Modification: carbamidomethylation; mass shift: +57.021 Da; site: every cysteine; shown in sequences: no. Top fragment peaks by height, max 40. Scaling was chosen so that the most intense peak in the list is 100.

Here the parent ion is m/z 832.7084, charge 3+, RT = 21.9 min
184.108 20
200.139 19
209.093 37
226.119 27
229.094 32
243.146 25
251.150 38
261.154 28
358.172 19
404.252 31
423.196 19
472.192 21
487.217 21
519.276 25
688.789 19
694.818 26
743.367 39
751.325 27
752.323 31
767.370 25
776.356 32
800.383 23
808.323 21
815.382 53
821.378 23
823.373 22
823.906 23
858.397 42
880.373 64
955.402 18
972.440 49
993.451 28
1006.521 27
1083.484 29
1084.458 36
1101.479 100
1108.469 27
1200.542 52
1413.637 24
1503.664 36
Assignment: NKDETYEIDSTVENDSHDGSLK - high, 99%
Modified residues: none
Error: +3.9 ppm
Intensity explained: 60%
Bonds covered: 14 of 21
Marked peaks: y_4 = 404.252; y_5 +D = 519.276; y_7 +SH = 743.367; y_8 +D = 858.397; y_9 +N = 972.440; y_10 +E = 1101.479; y_11 +V = 1200.542; y_13++ +ST = 694.818; y_14 +D = 1503.664; y_14++ = 752.323; b_2 +NK = 243.146; b_3 +D = 358.172; b_4 +E = 487.217; b_6 +TY = 751.325; b_7 +E = 880.373; b_8 +I = 993.451; b_9 +D = 1108.469; y_9-NH3 = 955.402; y_10-H2O = 1083.484; y_10-NH3 = 1084.458; b_2-NH3 = 226.119

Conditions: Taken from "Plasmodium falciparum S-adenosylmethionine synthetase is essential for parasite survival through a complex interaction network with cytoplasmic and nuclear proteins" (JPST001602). Protein cleavage by trypsin. The method of fragmentation was HCD.